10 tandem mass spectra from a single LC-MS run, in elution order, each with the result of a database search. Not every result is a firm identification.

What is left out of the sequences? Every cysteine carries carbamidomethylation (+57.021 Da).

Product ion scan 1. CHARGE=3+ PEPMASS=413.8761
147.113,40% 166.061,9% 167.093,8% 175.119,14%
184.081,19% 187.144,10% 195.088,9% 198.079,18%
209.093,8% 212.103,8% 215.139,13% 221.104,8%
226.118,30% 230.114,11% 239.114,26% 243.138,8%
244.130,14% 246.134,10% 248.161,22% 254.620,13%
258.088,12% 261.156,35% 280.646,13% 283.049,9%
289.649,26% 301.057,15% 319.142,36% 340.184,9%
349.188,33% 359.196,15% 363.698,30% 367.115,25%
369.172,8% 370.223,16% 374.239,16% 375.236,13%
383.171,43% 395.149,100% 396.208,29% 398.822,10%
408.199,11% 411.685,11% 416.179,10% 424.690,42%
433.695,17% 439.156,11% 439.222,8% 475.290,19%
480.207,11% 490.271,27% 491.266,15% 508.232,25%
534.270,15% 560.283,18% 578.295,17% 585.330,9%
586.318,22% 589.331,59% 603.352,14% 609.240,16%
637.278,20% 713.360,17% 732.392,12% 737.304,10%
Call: no peptide assigned

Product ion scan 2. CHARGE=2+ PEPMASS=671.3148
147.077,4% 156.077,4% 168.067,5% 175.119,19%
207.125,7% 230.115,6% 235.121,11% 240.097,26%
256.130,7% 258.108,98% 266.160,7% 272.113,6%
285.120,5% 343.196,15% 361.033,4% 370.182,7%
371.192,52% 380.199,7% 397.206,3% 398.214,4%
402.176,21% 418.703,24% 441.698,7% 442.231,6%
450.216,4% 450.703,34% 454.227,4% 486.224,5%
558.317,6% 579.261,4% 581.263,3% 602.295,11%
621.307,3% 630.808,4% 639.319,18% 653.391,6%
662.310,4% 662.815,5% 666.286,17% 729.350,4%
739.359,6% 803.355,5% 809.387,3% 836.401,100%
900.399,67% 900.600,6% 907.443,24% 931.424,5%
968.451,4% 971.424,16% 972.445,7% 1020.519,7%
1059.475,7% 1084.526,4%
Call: [+27.9949]-TQLAPHSEQM[+15.9949]R
Estimated confidence: fairly high, 85%
Modifications: formylation on the N-terminus and oxidation on M10 | Elemental formula: C54H88N18O20S | Theoretical neutral mass: 1340.6143 Da | Share of listed intensity explained: 81% | Protein's organism: Mus musculus
Ions assigned:
175.119  y1
207.125  internal PH-28
230.115  a2
235.121  internal PH
240.097  b2-18
258.108  b2
343.196  a3
371.192  b3
402.176  y6^2+
418.703  y7-64^2+
441.698  y7-18^2+
442.231  b4
450.216  y3
450.703  y7^2+
486.224  y8^2+
579.261  y4
639.319  precursor-64^2+
662.310  precursor-18^2+
662.815  precursor-18^2+ M+1
666.286  y5
803.355  y6
836.401  y7-64
900.399  y7
907.443  y8-64
971.424  y8
1020.519  y9-64
1084.526  y9

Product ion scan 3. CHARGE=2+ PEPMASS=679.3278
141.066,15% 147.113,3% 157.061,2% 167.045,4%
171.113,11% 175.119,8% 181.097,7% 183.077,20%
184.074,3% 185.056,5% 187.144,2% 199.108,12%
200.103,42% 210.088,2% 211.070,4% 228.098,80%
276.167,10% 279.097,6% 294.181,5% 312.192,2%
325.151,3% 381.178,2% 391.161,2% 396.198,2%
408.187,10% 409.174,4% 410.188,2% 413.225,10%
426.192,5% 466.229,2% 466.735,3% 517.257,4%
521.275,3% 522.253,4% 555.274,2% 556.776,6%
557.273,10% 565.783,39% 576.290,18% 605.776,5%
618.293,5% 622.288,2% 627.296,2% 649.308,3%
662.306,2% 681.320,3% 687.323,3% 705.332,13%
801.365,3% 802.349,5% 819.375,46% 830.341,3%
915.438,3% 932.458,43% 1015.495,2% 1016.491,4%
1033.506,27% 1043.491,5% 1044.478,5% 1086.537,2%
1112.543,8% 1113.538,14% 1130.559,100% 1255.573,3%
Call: [+26.0157]-SNPTLNEYHTR
Estimated confidence: medium, 65%
Ions assigned:
171.113  internal PT-28
175.119  y1
181.097  internal PT-18
199.108  internal PT
200.103  a2
210.088  b2-18
211.070  b2-17
228.098  b2
276.167  y2
294.181  internal PTL-18
312.192  internal PTL
325.151  b3
396.198  y3-17
408.187  b4-18
409.174  b4-17
410.188  y6^2+
413.225  y3
466.735  y7^2+
517.257  y8^2+
521.275  b5-18
522.253  b5-17
555.274  internal PTLNE
556.776  y9-18^2+
557.273  y9-17^2+
565.783  y9^2+
576.290  y4
687.323  y5-18
705.332  y5
801.365  y6-18
802.349  y6-17
819.375  y6
915.438  y7-17
932.458  y7
1015.495  y8-18
1033.506  y8
1112.543  y9-18
1113.538  y9-17
1130.559  y9

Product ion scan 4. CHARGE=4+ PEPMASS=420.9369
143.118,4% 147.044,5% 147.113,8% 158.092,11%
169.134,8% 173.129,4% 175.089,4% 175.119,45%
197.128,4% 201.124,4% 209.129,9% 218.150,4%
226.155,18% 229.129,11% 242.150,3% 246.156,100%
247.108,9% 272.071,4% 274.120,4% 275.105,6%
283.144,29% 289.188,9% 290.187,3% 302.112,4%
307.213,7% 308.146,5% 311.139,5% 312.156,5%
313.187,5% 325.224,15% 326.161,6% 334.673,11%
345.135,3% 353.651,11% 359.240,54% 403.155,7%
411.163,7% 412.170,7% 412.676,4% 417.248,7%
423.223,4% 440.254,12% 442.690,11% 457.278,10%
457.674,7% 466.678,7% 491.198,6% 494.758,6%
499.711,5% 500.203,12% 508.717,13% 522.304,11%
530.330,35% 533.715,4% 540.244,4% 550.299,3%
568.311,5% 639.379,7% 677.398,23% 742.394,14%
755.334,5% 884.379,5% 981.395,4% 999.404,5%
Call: KPVDQYEDCYLAR plus an aluminium ion in place of three protons (+23.958 Da), site not determined
Estimated confidence: fairly high, 90%
Protein's organism: Mus musculus
Ions assigned:
158.092  y1-17
169.134  internal PV-28
175.119  y1
197.128  internal PV
209.129  b2-17
226.155  b2
229.129  y2-17
246.156  y2
307.213  b3-18
312.156  internal PVD
325.224  b3
359.240  y3
423.223  b4-17
440.254  b4
442.690  b7^2+
466.678  y7-18^2+
491.198  b8-18^2+
500.203  b8^2+
522.304  y4
550.299  b5-18
568.311  b5
884.379  b7
981.395  b8-18
999.404  b8

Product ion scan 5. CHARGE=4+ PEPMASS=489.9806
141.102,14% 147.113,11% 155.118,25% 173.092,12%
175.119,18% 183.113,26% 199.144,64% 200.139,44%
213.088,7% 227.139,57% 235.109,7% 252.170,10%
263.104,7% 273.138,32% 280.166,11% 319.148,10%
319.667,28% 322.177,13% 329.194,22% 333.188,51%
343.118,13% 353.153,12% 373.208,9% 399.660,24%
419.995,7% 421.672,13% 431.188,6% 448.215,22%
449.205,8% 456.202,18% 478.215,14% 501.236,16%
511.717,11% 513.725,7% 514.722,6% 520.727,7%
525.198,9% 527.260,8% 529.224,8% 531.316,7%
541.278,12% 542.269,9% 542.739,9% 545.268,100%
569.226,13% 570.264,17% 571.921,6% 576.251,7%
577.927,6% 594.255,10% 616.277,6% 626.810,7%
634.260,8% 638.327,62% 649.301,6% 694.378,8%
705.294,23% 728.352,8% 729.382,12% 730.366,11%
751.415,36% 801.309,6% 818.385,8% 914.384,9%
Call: NLKQEDFELLCPDGTR + a sodium ion in place of a proton (+21.982 Da) (site open)
Estimated confidence: fairly high, 90%
Ions assigned:
175.119  y1
200.139  a2
273.138  y5^2+
333.188  y3
353.153  y6^2+
431.188  y4-17
448.215  y4
513.725  b8^2+
527.260  y5-18
545.268  y5
570.264  b9^2+
626.810  b10^2+
705.294  y6
728.352  b6
818.385  y7

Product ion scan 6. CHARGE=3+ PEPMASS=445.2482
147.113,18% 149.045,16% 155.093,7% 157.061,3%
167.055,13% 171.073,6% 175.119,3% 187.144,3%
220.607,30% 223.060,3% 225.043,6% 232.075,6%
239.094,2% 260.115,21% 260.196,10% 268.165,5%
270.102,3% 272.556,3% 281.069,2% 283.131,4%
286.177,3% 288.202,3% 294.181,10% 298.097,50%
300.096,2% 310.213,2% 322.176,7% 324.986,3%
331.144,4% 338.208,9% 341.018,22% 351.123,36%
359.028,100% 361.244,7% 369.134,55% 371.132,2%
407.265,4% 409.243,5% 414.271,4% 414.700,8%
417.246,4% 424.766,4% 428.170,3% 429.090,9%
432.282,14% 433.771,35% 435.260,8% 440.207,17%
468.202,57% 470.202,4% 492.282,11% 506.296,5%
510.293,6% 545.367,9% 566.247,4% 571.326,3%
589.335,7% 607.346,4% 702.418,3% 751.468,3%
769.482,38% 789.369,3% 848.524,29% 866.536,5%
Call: HCAVPQ[-17.0265]LIATLK
Estimated confidence: medium, 75%
Ions assigned:
147.113  y1
232.075  internal CA
260.196  y2
268.165  internal AVP
270.102  a2
283.131  b5^2+
286.177  internal IAT
298.097  b2
322.176  internal PQ[-17.0265]L
331.144  internal CAV
338.208  internal Q[-17.0265]LI
351.123  b3-18
361.244  y3
369.134  b3
409.243  internal Q[-17.0265]LIA
414.271  y4-18
424.766  y8-18^2+
432.282  y4
433.771  y8^2+
435.260  internal PQ[-17.0265]LI
440.207  a4
468.202  b4
506.296  internal PQ[-17.0265]LIA
545.367  y5
607.346  internal PQ[-17.0265]LIAT
751.468  y7-18
769.482  y7
789.369  b7
848.524  y8-18
866.536  y8

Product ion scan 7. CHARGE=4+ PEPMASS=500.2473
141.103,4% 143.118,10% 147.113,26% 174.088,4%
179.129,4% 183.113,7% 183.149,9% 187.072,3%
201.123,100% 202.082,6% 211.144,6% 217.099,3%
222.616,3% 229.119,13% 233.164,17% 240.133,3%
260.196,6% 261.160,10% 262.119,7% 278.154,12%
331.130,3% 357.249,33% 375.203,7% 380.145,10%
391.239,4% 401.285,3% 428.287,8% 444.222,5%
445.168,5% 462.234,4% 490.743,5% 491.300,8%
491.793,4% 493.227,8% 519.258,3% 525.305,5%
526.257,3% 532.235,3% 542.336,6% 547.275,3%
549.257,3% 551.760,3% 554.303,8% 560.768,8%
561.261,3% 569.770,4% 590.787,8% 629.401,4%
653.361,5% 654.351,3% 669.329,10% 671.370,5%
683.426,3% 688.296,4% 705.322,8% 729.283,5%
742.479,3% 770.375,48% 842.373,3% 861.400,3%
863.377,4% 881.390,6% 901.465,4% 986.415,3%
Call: IFNSGADLSGITEENAPLK plus a sodium ion in place of a proton (+21.982 Da), site not determined
Estimated confidence: fairly high, 90%
Protein's organism: Mus musculus
Ions assigned:
147.113  y1
179.129  y3^2+
233.164  a2
260.196  y2
261.160  b2
357.249  y3
375.203  b3
428.287  y4
444.222  b4-18
462.234  b4
519.258  b5
525.305  y5-17
542.336  y5
547.275  y10^2+
590.787  y11^2+
653.361  y6-18
654.351  y6-17
671.370  y6
688.296  b7-17
705.322  b7

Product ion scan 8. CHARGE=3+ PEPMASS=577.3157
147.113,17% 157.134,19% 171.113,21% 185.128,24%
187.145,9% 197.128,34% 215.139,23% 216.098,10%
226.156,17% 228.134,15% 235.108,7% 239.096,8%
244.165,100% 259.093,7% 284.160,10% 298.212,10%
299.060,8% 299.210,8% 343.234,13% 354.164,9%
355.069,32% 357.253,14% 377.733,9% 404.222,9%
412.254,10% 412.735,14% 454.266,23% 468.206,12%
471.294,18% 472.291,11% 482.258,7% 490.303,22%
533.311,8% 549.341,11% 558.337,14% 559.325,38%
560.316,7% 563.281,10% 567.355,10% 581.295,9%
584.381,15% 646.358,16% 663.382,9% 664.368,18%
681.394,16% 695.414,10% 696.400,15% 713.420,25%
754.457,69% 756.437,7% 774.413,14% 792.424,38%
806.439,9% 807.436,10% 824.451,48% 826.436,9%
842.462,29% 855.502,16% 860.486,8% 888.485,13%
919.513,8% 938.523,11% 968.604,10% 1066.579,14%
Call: no confident match

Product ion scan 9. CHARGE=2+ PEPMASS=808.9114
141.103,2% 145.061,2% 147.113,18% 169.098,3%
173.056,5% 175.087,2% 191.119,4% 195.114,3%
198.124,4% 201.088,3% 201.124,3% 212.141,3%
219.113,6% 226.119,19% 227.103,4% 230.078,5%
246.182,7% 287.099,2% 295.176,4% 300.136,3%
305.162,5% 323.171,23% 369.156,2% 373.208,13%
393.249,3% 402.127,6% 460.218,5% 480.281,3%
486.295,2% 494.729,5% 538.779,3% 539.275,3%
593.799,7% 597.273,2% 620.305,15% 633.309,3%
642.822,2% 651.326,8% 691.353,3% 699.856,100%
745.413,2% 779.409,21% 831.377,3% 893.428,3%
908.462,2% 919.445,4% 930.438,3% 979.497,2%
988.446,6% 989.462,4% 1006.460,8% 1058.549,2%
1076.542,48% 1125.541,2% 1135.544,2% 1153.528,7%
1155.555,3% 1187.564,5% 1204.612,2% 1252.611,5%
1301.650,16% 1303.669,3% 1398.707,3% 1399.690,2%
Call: FAPPQPAEPW[+15.9949]SFVK
Estimated confidence: medium, 65%
Not ruled out: FAPPQPAEP[+15.9949]WSFVK (very low, 10%)
Ions assigned (best match):
141.103  internal AP-28
147.113  y1
169.098  internal AP
191.119  a2
195.114  internal PP
198.124  internal PQ-28
201.088  internal AE
219.113  b2
226.119  internal PQ
227.103  internal EP
246.182  y2
300.136  internal PW[+15.9949]
323.171  internal PPQ
393.249  y3
480.281  y4
538.779  y9^2+
593.799  y10-18^2+
620.305  internal PPQPAE
642.822  y11-17^2+
651.326  y11^2+
691.353  b7-18
699.856  y12^2+
779.409  y6
908.462  y7
979.497  y8
1076.542  y9
1187.564  y10-17
1204.612  y10
1301.650  y11
1398.707  y12

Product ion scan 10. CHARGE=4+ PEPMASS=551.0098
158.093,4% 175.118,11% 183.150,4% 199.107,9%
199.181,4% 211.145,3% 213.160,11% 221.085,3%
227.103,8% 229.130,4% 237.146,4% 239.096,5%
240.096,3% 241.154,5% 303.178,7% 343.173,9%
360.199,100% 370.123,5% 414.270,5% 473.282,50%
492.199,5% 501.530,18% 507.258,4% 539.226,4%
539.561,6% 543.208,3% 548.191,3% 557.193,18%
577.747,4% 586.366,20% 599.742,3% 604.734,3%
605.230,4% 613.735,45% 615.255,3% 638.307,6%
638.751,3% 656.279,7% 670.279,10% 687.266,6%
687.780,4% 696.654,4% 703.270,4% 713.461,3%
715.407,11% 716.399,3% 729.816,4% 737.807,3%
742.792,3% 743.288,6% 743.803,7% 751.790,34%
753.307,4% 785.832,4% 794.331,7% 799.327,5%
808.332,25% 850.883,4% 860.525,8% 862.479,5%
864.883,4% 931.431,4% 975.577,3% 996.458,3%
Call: IPESGGDNGVFDIFELIGGAR and a calcium ion in place of two protons (+37.947 Da), position not fixed by the fragments
Estimated confidence: fairly high, 90%
Protein's organism: Mus musculus
Ions assigned:
158.093  y1-17
175.118  y1
183.150  a2
199.107  internal PE-28
211.145  b2
227.103  internal PE
229.130  y2-17
237.146  y5^2+
303.178  y3
343.173  y4-17
360.199  y4
473.282  y5
543.208  internal PESGGD
586.366  y6
638.307  y11^2+
656.279  b7
715.407  y7
753.307  b8-17
850.883  y16-17^2+
862.479  y8
931.431  y18^2+
975.577  y9

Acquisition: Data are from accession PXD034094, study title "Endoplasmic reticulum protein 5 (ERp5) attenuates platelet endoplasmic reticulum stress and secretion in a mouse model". Sample species: Mus musculus. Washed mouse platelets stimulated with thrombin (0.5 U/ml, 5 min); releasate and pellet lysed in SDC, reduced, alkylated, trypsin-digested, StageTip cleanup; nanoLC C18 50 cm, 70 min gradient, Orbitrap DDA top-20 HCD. Sample conditions: genotype: wild type; material: platelet releasate; treatment: thrombin 0.5 U/ml; time: 5 min; sex: male. The protease here was trypsin. Note that the data were acquired on Q Exactive HF with HCD fragmentation.